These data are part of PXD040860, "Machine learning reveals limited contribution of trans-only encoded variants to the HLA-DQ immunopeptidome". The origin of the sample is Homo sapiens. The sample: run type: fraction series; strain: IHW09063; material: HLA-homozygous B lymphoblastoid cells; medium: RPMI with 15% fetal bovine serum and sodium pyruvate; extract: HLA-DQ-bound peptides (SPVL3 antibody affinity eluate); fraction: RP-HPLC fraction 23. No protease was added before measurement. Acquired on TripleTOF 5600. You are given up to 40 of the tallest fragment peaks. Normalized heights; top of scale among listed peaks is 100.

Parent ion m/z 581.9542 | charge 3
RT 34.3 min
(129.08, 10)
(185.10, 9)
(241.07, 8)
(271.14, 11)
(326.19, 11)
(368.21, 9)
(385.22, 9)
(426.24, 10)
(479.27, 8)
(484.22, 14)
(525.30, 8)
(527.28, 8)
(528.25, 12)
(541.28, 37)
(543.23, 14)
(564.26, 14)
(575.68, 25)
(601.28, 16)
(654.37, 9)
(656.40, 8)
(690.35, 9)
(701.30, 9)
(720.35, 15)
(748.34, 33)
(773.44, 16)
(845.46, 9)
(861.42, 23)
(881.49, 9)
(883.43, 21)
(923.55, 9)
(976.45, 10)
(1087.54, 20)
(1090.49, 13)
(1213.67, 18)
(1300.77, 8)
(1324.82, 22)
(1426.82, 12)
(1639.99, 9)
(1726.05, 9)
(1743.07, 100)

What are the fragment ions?
y(4)	426.24
y(5) +D	541.28
y(5)++	271.14
y(6) +L	654.37
y(8) +DN	883.43
b(5)	601.28
b(6) +F	748.34
b(7) +I	861.42
b(8) +D	976.45
b(9) +N	1090.49
internal LDR	385.22

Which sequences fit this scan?
DDVRDFIDNLDRPPG (confident)

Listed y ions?
y4, y5, y6 and y8.